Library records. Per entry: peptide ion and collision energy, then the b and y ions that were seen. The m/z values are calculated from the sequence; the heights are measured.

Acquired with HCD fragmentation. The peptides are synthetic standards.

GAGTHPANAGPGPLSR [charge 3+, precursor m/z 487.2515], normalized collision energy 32
129.0659 = 9 = b2;
175.1190 = 6 = y1;
186.0873 = 3 = b3;
236.6475 = 21 = y4^2;
262.1510 = 6 = y2;
265.1583 = 2 = y5^2;
287.1350 = 1 = b4;
313.6847 = 61 = y6^2;
342.1954 = 6 = y7^2;
353.6670 = 5 = b8^2;
375.2350 = 6 = y3;
389.1855 = 6 = b9^2;
417.6963 = 3 = b10^2;
424.1939 = 18 = b5;
472.2878 = 59 = y4;
518.7803 = 2 = y11^2;
521.2466 = 1 = b6;
529.3093 = 76 = y5;
592.2838 = 5 = b7;
626.3621 = 100 = y6;
666.3444 = 8 = y14^2;
683.3835 = 21 = y7;
706.3267 = 32 = b8;
754.4206 = 4 = y8;
777.3638 = 10 = b9;
834.3853 = 38 = b10;
868.4636 = 3 = y9;
939.5007 = 2 = y10;
988.4595 = 2 = b12;
1036.5535 = 11 = y11

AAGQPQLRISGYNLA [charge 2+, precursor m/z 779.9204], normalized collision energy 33
143.0815 = 47 = b2;
200.1030 = 12 = b3;
203.1390 = 12 = y2;
317.1819 = 3 = y3;
328.1616 = 28 = b4;
540.3015 = 2 = b11^2;
553.2729 = 3 = b6;
616.3433 = 3 = y11^2;
621.8331 = 3 = b12^2;
678.8546 = 6 = b13^2;
680.3726 = 3 = y12^2;
735.3966 = 4 = b14^2;
822.4581 = 6 = b8;
893.4839 = 9 = y8;
935.5421 = 6 = b9;
1006.5680 = 7 = y9;
1022.5742 = 10 = b10;
1079.5956 = 9 = b11;
1134.6266 = 3 = y10;
1231.6793 = 100 = y11;
1242.6589 = 17 = b12;
1356.7019 = 19 = b13;
1416.7594 = 2 = y13

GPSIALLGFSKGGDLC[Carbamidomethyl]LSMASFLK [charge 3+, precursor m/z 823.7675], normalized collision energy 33
147.1128 = 24 = y1;
155.0815 = 38 = b2;
242.1135 = 79 = b3;
260.1969 = 33 = y2;
355.1976 = 9 = b4;
407.2653 = 20 = y3;
426.2347 = 18 = b5;
494.2973 = 51 = y4;
539.3188 = 29 = b6;
565.3344 = 24 = y5;
652.4028 = 12 = b7;
696.3749 = 18 = y6;
763.8889 = 24 = y14^2;
783.4069 = 60 = y7;
807.4049 = 34 = y15^2;
880.9391 = 17 = y16^2;
896.4910 = 27 = y8;
909.4499 = 100 = y17^2;
965.9919 = 72 = y18^2;
1022.5339 = 43 = y19^2;
1056.5216 = 33 = y9;
1058.0525 = 52 = y20^2;
1114.5945 = 12 = y21^2;
1158.1105 = 17 = y22^2;
1169.6057 = 24 = y10;
1284.6327 = 7 = y11;
1300.6896 = 8 = b14;
1341.6542 = 14 = y12;
1398.6755 = 60 = y13;
1413.7737 = 7 = b15;
1526.7705 = 6 = y14;
1613.8026 = 10 = y15

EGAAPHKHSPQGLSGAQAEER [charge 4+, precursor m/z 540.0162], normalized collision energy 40
175.1190 = 27 = y1;
187.0713 = 7 = b2;
252.6243 = 2 = y4^2;
258.1085 = 12 = b3;
304.1616 = 44 = y2;
329.1456 = 4 = b4;
433.2041 = 39 = y3;
504.2412 = 100 = y4;
506.7516 = 3 = b10^2;
632.2998 = 32 = y5;
655.8336 = 6 = b13^2;
699.3497 = 5 = b14^2;
703.3369 = 5 = y6;
727.8604 = 11 = b15^2;
760.3584 = 10 = y7;
763.3790 = 7 = b16^2;
847.3904 = 14 = y8

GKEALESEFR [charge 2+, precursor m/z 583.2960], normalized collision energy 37
175.1190 = 34 = y1;
186.1237 = 91 = b2;
315.1663 = 43 = b3;
322.1874 = 76 = y2;
386.2034 = 18 = b4;
390.6980 = 1 = y6^2;
451.2299 = 6 = y3;
496.2402 = 1 = b9^2;
499.2875 = 4 = b5;
538.2620 = 57 = y4;
554.7853 = 5 = y9^2;
628.3301 = 1 = b6;
667.3046 = 59 = y5;
715.3621 = 1 = b7;
780.3887 = 62 = y6;
844.4047 = 1 = b8;
851.4258 = 99 = y7;
980.4683 = 100 = y8;
991.4731 = 1 = b9

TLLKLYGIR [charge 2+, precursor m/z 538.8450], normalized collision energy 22
175.1190 = 14 = y1;
215.1390 = 51 = b2;
288.2030 = 2 = y2;
328.2231 = 24 = b3;
345.2245 = 15 = y3;
375.2371 = 16 = y6^2;
431.7791 = 100 = y7^2;
456.3181 = 9 = b4;
488.3211 = 12 = y8^2;
508.2878 = 38 = y4;
569.4021 = 21 = b5;
621.3719 = 63 = y5;
732.4655 = 7 = b6;
749.4669 = 51 = y6;
862.5509 = 42 = y7;
902.5710 = 6 = b8

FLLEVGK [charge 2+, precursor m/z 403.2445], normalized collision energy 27
147.1128 = 31 = y1;
204.1343 = 19 = y2;
261.1598 = 61 = b2;
303.2027 = 30 = y3;
374.2438 = 19 = b3;
432.2453 = 16 = y4;
545.3293 = 100 = y5;
658.4134 = 21 = y6

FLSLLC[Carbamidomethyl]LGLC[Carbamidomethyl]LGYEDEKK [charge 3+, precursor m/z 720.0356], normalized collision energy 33
147.1128 = 80 = y1;
261.1598 = 100 = b2;
348.1918 = 37 = b3;
519.2773 = 31 = y4;
648.3199 = 26 = y5;
792.8735 = 35 = y13^2;
811.3832 = 34 = y6;
868.4047 = 77 = y7;
949.4735 = 37 = y16^2;
981.4888 = 55 = y8;
1141.5194 = 61 = y9;
1311.6249 = 99 = y11;
1424.7090 = 35 = y12

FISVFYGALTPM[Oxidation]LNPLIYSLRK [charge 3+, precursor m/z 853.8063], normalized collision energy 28
147.1128 = 2 = y1;
261.1598 = 58 = b2;
348.1918 = 30 = b3;
447.2602 = 13 = b4;
495.3108 = 7 = y8^2;
503.3300 = 10 = y4;
594.3286 = 6 = b5;
666.3933 = 26 = y5;
730.9183 = 100 = y12^2;
757.3920 = 4 = b6;
779.4774 = 8 = y6;
781.4421 = 45 = y13^2;
837.9842 = 31 = y14^2;
873.5027 = 19 = y15^2;
885.4505 = 3 = b8;
902.0135 = 100 = y16^2;
983.5452 = 93 = y17^2;
989.6143 = 32 = y8;
1057.0793 = 93 = y18^2;
1103.6571 = 13 = y9;
1106.6135 = 17 = y19^2;
1150.1296 = 80 = y20^2;
1216.7412 = 7 = y10;
1460.8293 = 50 = y12;
1561.8771 = 8 = y13